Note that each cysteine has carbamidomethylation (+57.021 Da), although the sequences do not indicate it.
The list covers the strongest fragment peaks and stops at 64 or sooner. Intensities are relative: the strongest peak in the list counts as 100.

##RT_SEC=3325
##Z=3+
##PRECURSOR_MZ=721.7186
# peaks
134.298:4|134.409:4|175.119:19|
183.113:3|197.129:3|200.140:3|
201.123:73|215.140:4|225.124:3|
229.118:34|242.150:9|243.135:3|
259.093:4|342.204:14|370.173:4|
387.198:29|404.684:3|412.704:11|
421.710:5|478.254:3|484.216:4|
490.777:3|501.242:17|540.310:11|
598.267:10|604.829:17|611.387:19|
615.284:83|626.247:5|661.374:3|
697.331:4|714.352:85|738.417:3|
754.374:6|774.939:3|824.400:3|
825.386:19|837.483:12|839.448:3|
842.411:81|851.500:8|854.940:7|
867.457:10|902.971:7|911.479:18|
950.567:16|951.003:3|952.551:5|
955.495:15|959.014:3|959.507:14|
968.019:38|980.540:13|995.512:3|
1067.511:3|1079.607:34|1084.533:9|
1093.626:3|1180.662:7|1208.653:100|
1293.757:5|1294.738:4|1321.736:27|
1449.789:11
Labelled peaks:
| m/z | ion |
|---|---|
| 175.12 | y1 |
| 387.20 | y3 |
| 501.24 | y4 |
| 615.28 | y5 |
| 714.35 | y6 |
| 842.41 | y7 |
| 421.71 | y7(2+) |
| 955.50 | y8 |
| 478.25 | y8(2+) |
| 1084.53 | y9 |
| 854.94 | y14(2+) |
| 911.48 | y15(2+) |
| 968.02 | y16(2+) |
| 229.12 | b2 |
| 342.20 | b3 |
| 611.39 | b5 |
| 837.48 | b7 |
| 950.57 | b8 |
| 1079.61 | b9 |
| 540.31 | b9(2+) |
| 1208.65 | b10 |
| 604.83 | b10(2+) |
| 1321.74 | b11 |
| 661.37 | b11(2+) |
| 1449.79 | b12 |
| 774.94 | b13(2+) |
| 370.17 | y3-17 |
| 484.22 | y4-17 |
| 697.33 | y6-17 |
| 824.40 | y7-18 |
| 825.39 | y7-17 |
| 412.70 | y7-18(2+) |
| 1067.51 | y9-17 |
| 902.97 | y15-17(2+) |
| 959.01 | y16-18(2+) |
| 959.51 | y16-17(2+) |
| 201.12 | a2 |
| 1180.66 | a10 |
| 215.14 | internal-EL-28 |
| 225.12 | internal-EL-18 |
| 242.15 | internal-IQ |
| 243.14 | internal-EL |
| 259.09 | internal-EE |
Sequence: DILLRPELEEIQVNNPDR (near certain)
PTMs: none
Calculated mass: 2162.1331 Da
Matched intensity: 89%
Bonds covered: 14 of 17
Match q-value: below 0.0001
Measured neutral mass: 2162.134 Da

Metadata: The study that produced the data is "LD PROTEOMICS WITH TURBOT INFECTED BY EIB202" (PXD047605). In terms of species, the sample is from Scophthalmus maximus. Sample conditions: material: liver lipid droplets; time: 48 hours post-injection; treatment: PBS injection (control). Proteolysis: trypsin. These are HCD spectra acquired on Q Exactive HF.